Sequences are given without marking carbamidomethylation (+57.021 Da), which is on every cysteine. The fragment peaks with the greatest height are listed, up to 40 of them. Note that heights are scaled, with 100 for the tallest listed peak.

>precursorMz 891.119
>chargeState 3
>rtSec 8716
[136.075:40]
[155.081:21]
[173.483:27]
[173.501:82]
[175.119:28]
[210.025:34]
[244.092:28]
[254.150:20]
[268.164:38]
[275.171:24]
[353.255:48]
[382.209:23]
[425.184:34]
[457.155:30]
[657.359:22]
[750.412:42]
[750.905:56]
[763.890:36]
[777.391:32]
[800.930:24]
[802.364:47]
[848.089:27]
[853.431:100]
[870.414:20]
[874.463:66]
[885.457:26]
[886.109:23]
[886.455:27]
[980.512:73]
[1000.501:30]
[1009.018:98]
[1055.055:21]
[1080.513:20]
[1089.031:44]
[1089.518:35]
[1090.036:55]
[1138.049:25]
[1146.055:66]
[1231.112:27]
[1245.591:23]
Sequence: LPGINCGPDFTPSFANLGRPALSNR [high]
PTMs: only the fixed ones
Formula: C117H183N35O35S
Explained intensity: 41%
Bond coverage: 11 of 24
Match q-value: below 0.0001
Taxon: Mus musculus
Observed mass: 2670.335 Da
Explained peaks: y1 (175.119); y6 (657.359); y14^2+ (750.412); y15^2+ (800.930); y16^2+ (874.463); y18^2+ (980.512); y19^2+ (1009.018); y20^2+ (1089.031); y21^2+ (1146.055); y23^2+ (1231.112); b3 (268.164); y19-17^2+ (1000.501); y20-17^2+ (1080.513); precursor-17^3+ (885.457); int. PGIN (382.209)

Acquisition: Sampled organism(s): Mus musculus. Protease used: trypsin. Acquired on Orbitrap Fusion Lumos with HCD.